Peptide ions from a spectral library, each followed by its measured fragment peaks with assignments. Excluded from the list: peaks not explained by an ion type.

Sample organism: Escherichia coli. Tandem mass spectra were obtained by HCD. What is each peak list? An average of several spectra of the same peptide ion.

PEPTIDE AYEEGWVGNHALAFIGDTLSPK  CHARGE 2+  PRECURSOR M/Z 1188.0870
244.166 100 y2
331.198 54 y3
545.333 42 y5
717.381 53 y7
736.304 24 b6
941.994 23 y18(2+)
977.538 35 y9
1048.572 42 y10
1143.509 22 b10
1179.101 27 parent-18(2+)
1179.592 71 parent-17(2+)
1214.525 27 b11
1369.757 28 y13
1370.742 29 y13 M+1
1398.637 26 b13
1399.659 23 b13 M+1
1540.817 70 y15
1545.726 22 b14
1639.884 24 y16
1640.893 30 y16 M+1
Estimated probability: 0.99